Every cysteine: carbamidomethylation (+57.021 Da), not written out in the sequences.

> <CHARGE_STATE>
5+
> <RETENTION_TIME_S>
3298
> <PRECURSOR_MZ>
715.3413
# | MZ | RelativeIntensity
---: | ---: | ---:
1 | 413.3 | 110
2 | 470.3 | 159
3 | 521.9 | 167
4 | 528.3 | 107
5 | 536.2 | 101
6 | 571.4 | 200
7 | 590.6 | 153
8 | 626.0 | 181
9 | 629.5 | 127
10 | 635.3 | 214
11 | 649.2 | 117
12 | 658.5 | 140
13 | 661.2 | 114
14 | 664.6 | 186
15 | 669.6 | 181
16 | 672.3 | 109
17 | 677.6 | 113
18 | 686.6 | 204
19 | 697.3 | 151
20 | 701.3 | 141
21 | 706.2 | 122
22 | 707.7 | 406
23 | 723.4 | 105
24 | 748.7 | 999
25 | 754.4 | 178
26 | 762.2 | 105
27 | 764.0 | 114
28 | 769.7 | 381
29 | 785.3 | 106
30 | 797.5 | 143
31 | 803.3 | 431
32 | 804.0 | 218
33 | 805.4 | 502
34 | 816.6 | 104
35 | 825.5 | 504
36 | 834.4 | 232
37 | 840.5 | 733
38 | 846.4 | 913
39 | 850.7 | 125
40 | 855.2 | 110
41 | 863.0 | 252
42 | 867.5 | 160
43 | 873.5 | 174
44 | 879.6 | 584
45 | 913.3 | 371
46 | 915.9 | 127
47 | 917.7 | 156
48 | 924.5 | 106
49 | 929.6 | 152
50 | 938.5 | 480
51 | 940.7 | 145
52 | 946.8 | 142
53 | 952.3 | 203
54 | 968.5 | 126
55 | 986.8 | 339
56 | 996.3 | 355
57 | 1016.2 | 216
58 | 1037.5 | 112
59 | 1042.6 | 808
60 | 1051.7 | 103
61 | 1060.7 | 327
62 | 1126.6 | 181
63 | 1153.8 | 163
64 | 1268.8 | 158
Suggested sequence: KSPGGTPEALVETWESGHRQSPDGTYSFTSHAR - almost certain, 99%
PTMs: none
Calculated monoisotopic mass: 3571.6716 Da
Share of listed intensity explained: 41%
Bonds covered: 14 of 32
Organism: Pogona vitticeps
Measured neutral mass: 3571.670 Da
Peak assignments: 413.3 = b9(2+); 470.3 = y4; 528.3 = b6; 571.4 = y5; 664.6 = y18(3+); 707.7 = y19(3+); 754.4 = b8; 769.7 = y20(3+); 803.3 = y21(3+); 805.4 = y7; 825.5 = b9; 846.4 = y22(3+); 938.5 = b10; 940.7 = y25(3+); 968.5 = y8; 996.3 = y18(2+); 1016.2 = y27(3+); 1037.5 = b11; 1060.7 = y19(2+); 1126.6 = y10; 1153.8 = y20(2+); 1268.8 = y22(2+)

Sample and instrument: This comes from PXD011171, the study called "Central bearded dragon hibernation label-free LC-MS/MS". Taxonomy: Pogona vitticeps. Proteins were cut into peptides with trypsin. Which instrument? Orbitrap Fusion Lumos. Expect fragment mass errors of up to 0.5 m/z.